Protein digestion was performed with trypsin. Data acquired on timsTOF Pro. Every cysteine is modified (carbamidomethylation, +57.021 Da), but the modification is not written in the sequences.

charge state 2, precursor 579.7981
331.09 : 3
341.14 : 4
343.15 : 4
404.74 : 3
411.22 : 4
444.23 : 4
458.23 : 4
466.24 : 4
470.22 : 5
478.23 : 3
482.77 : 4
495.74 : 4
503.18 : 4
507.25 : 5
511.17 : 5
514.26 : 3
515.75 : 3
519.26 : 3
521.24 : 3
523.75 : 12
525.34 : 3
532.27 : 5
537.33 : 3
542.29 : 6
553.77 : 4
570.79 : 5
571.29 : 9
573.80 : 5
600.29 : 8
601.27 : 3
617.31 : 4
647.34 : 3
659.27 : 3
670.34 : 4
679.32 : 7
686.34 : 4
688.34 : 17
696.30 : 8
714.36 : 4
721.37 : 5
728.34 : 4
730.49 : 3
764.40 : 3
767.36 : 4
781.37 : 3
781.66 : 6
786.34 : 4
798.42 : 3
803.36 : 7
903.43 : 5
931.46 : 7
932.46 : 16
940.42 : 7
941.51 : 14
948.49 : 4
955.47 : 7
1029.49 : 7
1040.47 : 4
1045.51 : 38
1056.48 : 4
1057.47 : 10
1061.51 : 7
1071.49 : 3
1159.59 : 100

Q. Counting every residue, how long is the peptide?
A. Number of residues: 10.

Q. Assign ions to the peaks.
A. 617.31 = y5, 688.34 = y6 +A, 803.36 = y7 +D, 931.46 = y8 +K, 466.24 = y8(2+), 1045.51 = y9 +N, 542.29 = b5, 955.47 = b8 +HFE, 478.23 = b8(2+), 670.34 = y6-H2O, 786.34 = y7-NH3, 514.26 = y9-H2O(2+), 570.79 = precursor-H2O(2+), 571.29 = precursor-NH3(2+)

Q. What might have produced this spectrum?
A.
1. LNKDAHFEGK [99%]